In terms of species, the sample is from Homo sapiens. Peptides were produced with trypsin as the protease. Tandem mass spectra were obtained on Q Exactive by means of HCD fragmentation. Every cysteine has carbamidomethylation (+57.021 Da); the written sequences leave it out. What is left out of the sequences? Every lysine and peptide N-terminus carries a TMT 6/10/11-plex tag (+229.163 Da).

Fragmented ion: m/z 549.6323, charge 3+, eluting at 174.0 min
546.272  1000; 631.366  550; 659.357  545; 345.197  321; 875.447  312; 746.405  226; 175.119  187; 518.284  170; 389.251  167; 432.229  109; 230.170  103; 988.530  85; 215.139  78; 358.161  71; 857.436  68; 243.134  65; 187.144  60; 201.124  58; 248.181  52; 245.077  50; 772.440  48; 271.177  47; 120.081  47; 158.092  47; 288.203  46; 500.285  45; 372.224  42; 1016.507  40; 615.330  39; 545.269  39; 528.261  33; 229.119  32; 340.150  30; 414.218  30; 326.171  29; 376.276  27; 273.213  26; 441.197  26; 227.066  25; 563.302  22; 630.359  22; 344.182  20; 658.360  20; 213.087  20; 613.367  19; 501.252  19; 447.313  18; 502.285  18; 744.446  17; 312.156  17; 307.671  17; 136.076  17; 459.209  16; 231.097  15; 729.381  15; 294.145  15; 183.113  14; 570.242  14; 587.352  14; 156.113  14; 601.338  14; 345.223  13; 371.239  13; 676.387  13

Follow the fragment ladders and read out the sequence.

Precursor m/z 549.6323 at 3+ works out to 1645.875 Da neutral mass.

Reading the y ions from the C-terminus, with water plus a proton (19.018) as the start:
y1 175.119: +156.101 = R
y2 288.203: +113.084 = L/I
y3 389.251: +101.048 = T
y? 746.405: +357.154 = a gap that this step does not resolve
y? 875.447: +129.042 = E
y? 988.530: +113.083 = L/I
Spacing between the final y ion and MH+: 658.35 = a gap that this step does not resolve

b ladder, read from the N-terminal end, beginning with a proton (1.007):
b1 345.197: +344.190 = a gap consistent with D, after taking off the terminal +229.16
b2 432.229: +87.032 = S
b3 546.272: +114.043 = N
b4 659.357: +113.085 = L/I
b5 772.440: +113.083 = L/I
b7 1016.507: +244.067 = tentatively D + E, order unknown

b 1016.507 plus y 746.405 differs from the neutral mass plus two protons by 115.02 = D
b 1016.507 plus y 389.251 differs from the neutral mass plus two protons by 242.13 = tentatively E + L/I, order unknown

These singly charged ions give only part of the sequence: <344.190>SNLLED<242.13>TLR. Mass does not tell L from I, so L stands for either.

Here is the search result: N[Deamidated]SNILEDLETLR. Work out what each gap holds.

- [TMT6plex]-N[Deamidated]: calculated 344.190, observed 344.190
- LE: calculated 242.127, observed 242.13
Peptide mass: 1645.873 Da (calculated).

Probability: 99%
What each peak is:
546.272 → b3
631.366 → a4
659.357 → b4
345.197 → b1
875.447 → y7
746.405 → y6
175.119 → y1
389.251 → y3
432.229 → b2
230.170 → tag ion
988.530 → y8
215.139 → internal TL
358.161 → internal LED
857.436 → y7-H2O
243.134 → internal LE
187.144 → internal TL-CO
201.124 → internal DL-CO
245.077 → internal ED
772.440 → b5
271.177 → y2-NH3
158.092 → y1-NH3
288.203 → y2
500.285 → y4-H2O
372.224 → y3-NH3
1016.507 → b7
528.261 → b3-H2O
229.119 → internal DL
340.150 → internal LED-H2O
414.218 → b2-H2O
326.171 → internal LET-H2O
227.066 → internal ED-H2O
344.182 → internal LET
213.087 → internal ET-H2O
613.367 → y5-H2O
744.446 → a5
459.209 → internal DLET
231.097 → internal ET
729.381 → y6-NH3
371.239 → y3-H2O